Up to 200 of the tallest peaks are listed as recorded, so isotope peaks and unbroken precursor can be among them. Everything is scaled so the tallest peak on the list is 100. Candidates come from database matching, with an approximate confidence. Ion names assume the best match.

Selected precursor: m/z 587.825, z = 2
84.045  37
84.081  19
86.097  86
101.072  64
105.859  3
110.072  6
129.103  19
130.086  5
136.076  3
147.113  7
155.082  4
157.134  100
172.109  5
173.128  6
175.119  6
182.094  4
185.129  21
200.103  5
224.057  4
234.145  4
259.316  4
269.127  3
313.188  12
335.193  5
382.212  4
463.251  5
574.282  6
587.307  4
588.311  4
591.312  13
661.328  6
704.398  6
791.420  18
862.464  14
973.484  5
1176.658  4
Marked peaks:
mz,ion
84.045,Imm-Q-NH3
84.081,Imm-K-NH3
86.097,Imm-L/I
101.072,Imm-Q
129.103,y_1-H2O
130.086,y_1-NH3
147.113,y_1
157.134,a_2
172.109,QA-CO internal
185.129,b_2
200.103,QA internal
234.145,y_2
313.188,b_3
335.193,y_3
463.251,y_4
574.282,y_5-NH3
591.312,y_5
704.398,y_6
791.420,y_7
862.464,y_8
973.484,y_9-NH3
Top candidate: AIQASIQQTSK [99%]
Modified residues: none | Share of listed intensity explained: 88% | Cleavages seen: 9 of 10 | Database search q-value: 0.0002 | Protein match: Glycosyltransferase family 28 N-terminal domain-containing protein (SMACR_05173, A0A8S8ZVY4) | Protein positions: 1027-1037 | Stretches of unproven order: A1-I2

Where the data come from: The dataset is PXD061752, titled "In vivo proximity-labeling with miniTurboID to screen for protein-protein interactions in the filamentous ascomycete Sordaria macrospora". In terms of species, the sample is from Sordaria macrospora. Mycelium grown 3 days in BMM, biotin pulse; lysis, Strep-Tactin affinity capture of biotinylated proteins, SDS-PAGE, in-gel trypsin digestion, C18 StageTips; nanoLC C18 on Q Exactive HF, data-dependent top10 HCD; MaxQuant LFQ. Sample conditions: material: mycelium, biotin affinity-enriched proteins; medium: Biomalt maize medium. Protein cleavage by trypsin. MS/MS acquired on Q Exactive HF. These are deconvoluted peaks, so an ion of higher charge, the precursor included, can appear at its 1+ m/z.